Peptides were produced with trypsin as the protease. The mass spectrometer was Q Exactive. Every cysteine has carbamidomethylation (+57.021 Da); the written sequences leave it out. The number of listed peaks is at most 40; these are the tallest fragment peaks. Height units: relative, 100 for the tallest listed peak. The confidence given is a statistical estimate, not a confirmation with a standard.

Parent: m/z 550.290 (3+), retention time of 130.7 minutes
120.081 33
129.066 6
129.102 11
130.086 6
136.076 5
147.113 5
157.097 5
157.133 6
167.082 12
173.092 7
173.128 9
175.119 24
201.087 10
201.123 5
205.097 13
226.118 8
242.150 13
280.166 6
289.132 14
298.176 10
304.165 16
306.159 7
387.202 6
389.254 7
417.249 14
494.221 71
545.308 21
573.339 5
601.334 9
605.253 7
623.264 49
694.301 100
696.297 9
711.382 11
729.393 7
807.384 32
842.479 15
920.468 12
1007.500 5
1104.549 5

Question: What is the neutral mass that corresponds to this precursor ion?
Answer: Multiplying (m/z − 1.00728) by 3 gives a neutral mass of 1647.848 Da.

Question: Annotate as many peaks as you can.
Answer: 120.08 is imm(F), 129.10 is GV-CO internal, 157.10 is GV internal, 173.09 is AE-CO internal, 173.13 is SL-CO internal, 175.12 is y1+, 201.09 is AE internal, 201.12 is SL internal, 205.10 is b2+, 226.12 is QP internal, 242.15 is LQ internal, 280.17 is PSL-H2O internal, 289.13 is y2-NH3+, 298.18 is PSL internal, 304.17 is b3+, 306.16 is y2+, 389.25 is a4+, 417.25 is b4+, 494.22 is y4+, 545.31 is b5+, 605.25 is y5-H2O+, 623.26 is y5+, 694.30 is y6+, 711.38 is b7-H2O+, 729.39 is b7+, 807.38 is y7+, 842.48 is b8+, 920.47 is y8+, 1007.50 is y9+, 1104.55 is y10+

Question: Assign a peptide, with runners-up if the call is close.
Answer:
1) FGVLQPSLIAEGMMR (confident, 99%)

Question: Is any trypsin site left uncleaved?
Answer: Zero.

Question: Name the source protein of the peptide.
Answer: 15-hydroxyprostaglandin dehydrogenase [NAD(+)] (hpgd, A0A8C4F9E4), residues 240 to 254.

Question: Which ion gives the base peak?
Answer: For m/z 694.301, the assignment is y6+: the last 6 residues (AEGMMR), charge 1+.